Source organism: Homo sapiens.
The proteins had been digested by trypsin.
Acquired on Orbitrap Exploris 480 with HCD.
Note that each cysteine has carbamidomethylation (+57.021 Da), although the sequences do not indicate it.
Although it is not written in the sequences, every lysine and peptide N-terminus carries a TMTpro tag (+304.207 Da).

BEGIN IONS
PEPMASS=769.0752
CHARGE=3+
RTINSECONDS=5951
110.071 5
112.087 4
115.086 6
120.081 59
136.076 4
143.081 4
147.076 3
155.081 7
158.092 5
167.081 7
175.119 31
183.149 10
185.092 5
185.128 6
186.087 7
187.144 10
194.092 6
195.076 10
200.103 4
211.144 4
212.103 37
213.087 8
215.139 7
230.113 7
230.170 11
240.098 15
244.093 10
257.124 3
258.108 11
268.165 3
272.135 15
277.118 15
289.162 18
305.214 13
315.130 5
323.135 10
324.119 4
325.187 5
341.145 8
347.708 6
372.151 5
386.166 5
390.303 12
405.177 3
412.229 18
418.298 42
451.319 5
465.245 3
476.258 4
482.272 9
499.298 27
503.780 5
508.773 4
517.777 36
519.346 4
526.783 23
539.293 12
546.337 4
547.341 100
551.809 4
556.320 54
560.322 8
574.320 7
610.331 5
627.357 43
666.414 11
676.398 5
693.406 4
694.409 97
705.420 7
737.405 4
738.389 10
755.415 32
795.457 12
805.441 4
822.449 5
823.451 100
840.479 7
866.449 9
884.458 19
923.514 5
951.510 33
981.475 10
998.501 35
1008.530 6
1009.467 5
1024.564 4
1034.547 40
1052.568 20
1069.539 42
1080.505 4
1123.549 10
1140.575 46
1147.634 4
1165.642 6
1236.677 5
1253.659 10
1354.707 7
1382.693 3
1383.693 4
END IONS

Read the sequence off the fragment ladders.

The precursor has m/z 769.0752 and charge 3+, which gives a neutral mass of 2304.204 Da.

From the C-terminus, the y series, with water plus one proton (19.018) as its origin:
y1 175.119: +156.101 = R
y2 289.162: +114.043 = N
y4 499.298: +210.136 = possibly L/I + P (order not shown)
y5 556.320: +57.022 = G
y6 627.357: +71.037 = A
y7 755.415: +128.058 = Q
y8 884.458: +129.043 = E
y9 998.501: +114.043 = N
y10 1069.539: +71.038 = A
y11 1140.575: +71.036 = A
y12 1253.659: +113.084 = L/I
y13 1354.707: +101.048 = T
From the last y ion up to MH+: 950.50 = a gap, not read here

b ions: N-terminus first, starting mass one proton (1.007):
b1 418.298: +417.291 = L/I with the terminal +304.21
b2 547.341: +129.043 = E
b3 694.409: +147.068 = F
b4 823.451: +129.042 = E
b5 951.510: +128.059 = Q
b7 1165.642: +214.132 = possibly L/I + T (order not shown)
b8 1236.677: +71.035 = A

So far the sequence reads LEFEQTLAANEQAG[210.136]NR, with masses in place of the unread parts. L stands for leucine or isoleucine, which have the same mass.

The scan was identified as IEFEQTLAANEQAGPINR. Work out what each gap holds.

PI accounts for the 210.136 gap (calc. 210.137).
Its calculated mass is 2304.203 Da, and the precursor gives 2304.204.

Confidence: 0.99
Peak labels: {"175.119": "y1", "289.162": "y2", "499.298": "y4", "556.320": "y5", "627.357": "y6", "755.415": "y7", "884.458": "y8", "998.501": "y9", "1069.539": "y10", "1140.575": "y11", "1253.659": "y12", "1354.707": "y13", "418.298": "b1", "547.341": "b2", "694.409": "b3", "823.451": "b4", "951.510": "b5", "1165.642": "b7", "1236.677": "b8", "158.092": "y1-17", "272.135": "y2-17", "482.272": "y4-17", "539.293": "y5-17", "610.331": "y6-17", "738.389": "y7-17", "866.449": "y8-18", "981.475": "y9-17", "1123.549": "y11-17", "676.398": "b3-18", "805.441": "b4-18", "1034.547": "b6-18", "1147.634": "b7-18", "390.303": "a1", "519.346": "a2", "666.414": "a3", "795.457": "a4", "923.514": "a5", "115.086": "int AA-28", "143.081": "int AA", "155.081": "int GP", "183.149": "int PI-28", "185.128": "int LA", "186.087": "int AN", "187.144": "int TL-28", "200.103": "int QA", "211.144": "int PI", "212.103": "int QT-18", "215.139": "int TL", "230.113": "int QT", "240.098": "int EQ-18", "244.093": "int NE", "257.124": "int AAN", "258.108": "int EQ", "268.165": "int GPI", "277.118": "int EF", "315.130": "int ANE", "325.187": "int PIN", "372.151": "int NEQ", "386.166": "int AANE", "405.177": "int FEQ", "112.087": "imm. R-17", "120.081": "imm. F", "305.214": "intact tag"}